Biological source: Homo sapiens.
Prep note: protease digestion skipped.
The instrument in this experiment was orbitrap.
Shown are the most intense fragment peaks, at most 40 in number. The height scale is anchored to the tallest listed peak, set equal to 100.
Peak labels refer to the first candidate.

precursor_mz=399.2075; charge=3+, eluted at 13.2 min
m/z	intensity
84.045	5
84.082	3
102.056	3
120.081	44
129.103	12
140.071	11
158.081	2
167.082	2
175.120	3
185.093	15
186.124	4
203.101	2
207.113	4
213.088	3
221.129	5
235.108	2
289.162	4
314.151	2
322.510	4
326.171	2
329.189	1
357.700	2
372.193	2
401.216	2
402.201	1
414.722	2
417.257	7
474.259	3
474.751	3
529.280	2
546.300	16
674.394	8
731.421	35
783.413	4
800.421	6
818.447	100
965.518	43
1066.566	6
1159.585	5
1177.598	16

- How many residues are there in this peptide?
  The peptide is 10 residues long.

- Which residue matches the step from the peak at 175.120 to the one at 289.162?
  The gap comes to 114.042. The residue that fits is asparagine (N), residue mass 114.043.

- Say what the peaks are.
  84.05: immonium E-H2O
84.08: immonium K-NH3
102.06: a1
120.08: immonium F
175.12: y1
186.12: internal GK
203.10: a2
207.11: internal FS-CO
213.09: b2-H2O
235.11: internal FS
289.16: y2
322.51: y8+++
329.19: y5-NH3++
357.70: y6-NH3++
401.22: y7-NH3++
402.20: internal SGKE
417.26: y3
474.26: y8-H2O++
474.75: y8-NH3++
546.30: y4
674.39: y5
731.42: y6
818.45: y7
965.52: y8
1066.57: y9

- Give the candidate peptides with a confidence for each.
  - ETFSGKEKNR (99%)